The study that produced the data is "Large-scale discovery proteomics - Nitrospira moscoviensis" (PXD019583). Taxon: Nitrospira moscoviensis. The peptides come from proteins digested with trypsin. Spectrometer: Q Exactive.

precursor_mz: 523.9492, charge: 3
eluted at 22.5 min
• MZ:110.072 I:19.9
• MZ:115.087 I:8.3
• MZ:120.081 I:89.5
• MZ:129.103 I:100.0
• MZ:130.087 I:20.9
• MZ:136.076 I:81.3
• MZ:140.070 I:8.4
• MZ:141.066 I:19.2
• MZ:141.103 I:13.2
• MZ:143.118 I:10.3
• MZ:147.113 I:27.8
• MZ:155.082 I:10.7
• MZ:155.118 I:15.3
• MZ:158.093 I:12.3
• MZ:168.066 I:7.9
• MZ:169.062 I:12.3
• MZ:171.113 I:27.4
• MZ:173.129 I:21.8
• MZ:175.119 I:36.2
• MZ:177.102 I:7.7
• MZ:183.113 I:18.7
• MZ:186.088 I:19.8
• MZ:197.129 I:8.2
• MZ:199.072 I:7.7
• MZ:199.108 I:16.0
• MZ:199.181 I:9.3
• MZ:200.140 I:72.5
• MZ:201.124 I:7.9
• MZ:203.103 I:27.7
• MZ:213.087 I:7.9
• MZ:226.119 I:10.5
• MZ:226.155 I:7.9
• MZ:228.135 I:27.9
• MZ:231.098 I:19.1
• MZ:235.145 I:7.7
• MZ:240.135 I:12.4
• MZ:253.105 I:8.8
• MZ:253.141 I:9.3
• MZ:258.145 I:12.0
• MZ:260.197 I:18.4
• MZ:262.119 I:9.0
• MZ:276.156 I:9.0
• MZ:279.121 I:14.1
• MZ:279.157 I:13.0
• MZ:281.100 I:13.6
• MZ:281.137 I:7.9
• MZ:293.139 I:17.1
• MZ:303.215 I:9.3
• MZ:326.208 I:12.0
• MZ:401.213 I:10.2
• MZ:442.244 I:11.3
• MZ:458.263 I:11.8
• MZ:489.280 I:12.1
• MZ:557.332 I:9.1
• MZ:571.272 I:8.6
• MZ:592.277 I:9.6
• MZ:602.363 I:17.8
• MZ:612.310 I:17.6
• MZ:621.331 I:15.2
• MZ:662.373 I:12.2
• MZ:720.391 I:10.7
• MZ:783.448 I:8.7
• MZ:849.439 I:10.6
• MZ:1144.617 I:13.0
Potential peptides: {"NITPPKDVLNAMEK": "90%"}
PTMs: none
Chemical formula: C68H116N18O22S
Explained intensity: 25%
Backbone bonds with an ion: 5 of 13
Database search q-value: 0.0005
Protein: Stomatin-like protein 2 (Stoml, A0A0K2GK56)
Taxon: Nitrospira moscoviensis
Neutral mass: 1568.826 Da
Order not fixed by the main ion series: N1-I2, P4-L9, N10-M12
Interpreted peaks:
129.103: y1-H2O+
200.140: a2+
228.135: b2+
147.113: y1+
130.087: y1-NH3+
621.331: y11++
258.145: y2-H2O+
592.277: y5+
276.156: y2+